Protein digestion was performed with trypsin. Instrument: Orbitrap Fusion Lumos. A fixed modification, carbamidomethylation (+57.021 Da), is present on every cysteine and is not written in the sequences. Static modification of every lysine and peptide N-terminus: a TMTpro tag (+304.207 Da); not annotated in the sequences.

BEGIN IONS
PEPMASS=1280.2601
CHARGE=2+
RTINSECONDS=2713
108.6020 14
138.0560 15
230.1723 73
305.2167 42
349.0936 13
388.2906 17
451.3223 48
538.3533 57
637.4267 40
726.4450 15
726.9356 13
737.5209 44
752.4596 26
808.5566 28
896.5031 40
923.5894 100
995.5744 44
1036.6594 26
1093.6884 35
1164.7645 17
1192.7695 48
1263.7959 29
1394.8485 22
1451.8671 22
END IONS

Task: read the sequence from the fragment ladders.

Precursor (2+) at m/z 1280.2601: neutral mass 2558.506 Da.

y fragments, read from the C-terminus, starting with one water and one proton (19.018):
y1 451.3223: +432.3045 = K(+304.21)
y2 538.3533: +87.0310 = S
y3 637.4267: +99.0734 = V
y4 752.4596: +115.0329 = D
y6 896.5031: +144.0435 = a gap that could be G + S
y7 995.5744: +99.0713 = V
From the final y ion to the whole peptide (MH+): 1563.94 = a stretch of undetermined residues

In the b series, reading runs from the N-terminus and begins at a proton (1.007):
b1 737.5209: +736.5136 = K(+304.21) with the terminal +304.21
b2 808.5566: +71.0357 = A
b3 923.5894: +115.0328 = D
b4 1036.6594: +113.0700 = L/I
b5 1093.6884: +57.0290 = G
b6 1192.7695: +99.0811 = V
b7 1263.7959: +71.0264 = A
b8 1394.8485: +131.0526 = M
b9 1451.8671: +57.0186 = G

Given the precursor mass, the b ion at 1451.8671 and the y ion at 995.5744 break bonds that are 113.08 apart: L/I

From these steps alone: KADLGVAMGLV<144.0435>DVSK. Mass does not tell L from I, so L stands for either.

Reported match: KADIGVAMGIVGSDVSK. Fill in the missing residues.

- GS: calculated 144.053, observed 144.0435
Total: 2558.492 Da calculated, 2558.506 Da from the precursor.

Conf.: 99%
Peak annotations:
305.2167	whole tag
451.3223	y1
538.3533	y2
637.4267	y3
726.4450	b9^2+
737.5209	b1
752.4596	y4
808.5566	b2
896.5031	y6
923.5894	b3
995.5744	y7
1036.6594	b4
1093.6884	b5
1164.7645	a6
1192.7695	b6
1263.7959	b7
1394.8485	b8
1451.8671	b9